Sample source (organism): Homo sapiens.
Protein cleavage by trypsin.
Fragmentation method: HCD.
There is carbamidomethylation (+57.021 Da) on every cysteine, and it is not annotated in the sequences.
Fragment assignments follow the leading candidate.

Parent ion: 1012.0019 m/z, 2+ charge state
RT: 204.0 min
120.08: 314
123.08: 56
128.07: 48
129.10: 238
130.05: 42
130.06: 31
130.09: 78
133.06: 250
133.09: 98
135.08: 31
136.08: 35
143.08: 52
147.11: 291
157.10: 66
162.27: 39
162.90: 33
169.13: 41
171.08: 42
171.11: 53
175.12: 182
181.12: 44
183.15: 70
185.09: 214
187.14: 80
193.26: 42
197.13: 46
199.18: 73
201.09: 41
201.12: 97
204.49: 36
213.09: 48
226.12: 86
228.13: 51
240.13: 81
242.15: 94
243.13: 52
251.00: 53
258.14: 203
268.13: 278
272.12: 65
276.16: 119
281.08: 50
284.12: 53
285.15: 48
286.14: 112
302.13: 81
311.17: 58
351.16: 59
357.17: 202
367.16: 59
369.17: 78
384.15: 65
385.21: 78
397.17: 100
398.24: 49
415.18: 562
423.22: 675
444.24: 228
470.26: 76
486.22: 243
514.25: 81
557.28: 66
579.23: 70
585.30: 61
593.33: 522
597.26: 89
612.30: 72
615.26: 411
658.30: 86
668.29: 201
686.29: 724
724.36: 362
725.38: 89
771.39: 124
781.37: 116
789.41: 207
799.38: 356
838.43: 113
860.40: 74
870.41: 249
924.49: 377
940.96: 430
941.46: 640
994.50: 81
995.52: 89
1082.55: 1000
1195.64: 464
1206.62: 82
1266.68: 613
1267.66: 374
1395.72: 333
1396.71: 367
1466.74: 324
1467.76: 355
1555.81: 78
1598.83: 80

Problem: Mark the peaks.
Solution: [(147.11, "y1"), (276.16, "y2"), (423.22, "y3"), (593.33, "y5"), (724.36, "y6"), (924.49, "y8"), (1082.55, "y10"), (1195.64, "y11"), (1266.68, "y12"), (1395.72, "y13"), (1466.74, "y14"), (940.96, "y18^2"), (143.08, "b1"), (240.13, "b2"), (941.46, "b9"), (129.10, "y1-H2O"), (130.09, "y1-NH3"), (258.14, "y2-H2O"), (994.50, "y9-NH3"), (725.38, "y14-NH3^2"), (157.10, "int(PS-CO)"), (171.11, "int(GL)"), (185.09, "int(PS)"), (201.09, "int(EA)"), (201.12, "int(SL)"), (268.13, "int(PST-H2O)"), (272.12, "int(AEA)"), (286.14, "int(PST)"), (302.13, "int(TEA)"), (385.21, "int(AEAL)"), (415.18, "int(PSTE)"), (486.22, "int(PSTEA)"), (615.26, "int(PSTEAE)"), (120.08, "F immonium"), (1396.71, "y13 isotope")]

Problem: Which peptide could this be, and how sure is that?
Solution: (+43.01)-VPSTEAEALASSLMGLFEK 0.98

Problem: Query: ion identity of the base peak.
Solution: The peak at m/z 1082.55 is the ion y10, which here means the last 10 residues (ASSLMGLFEK), charge 1+.

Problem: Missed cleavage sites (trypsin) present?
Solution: No.

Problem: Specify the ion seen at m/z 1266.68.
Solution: The ion observed at m/z 1266.68 is y12. It represents the last 12 residues (ALASSLMGLFEK), charge 1+.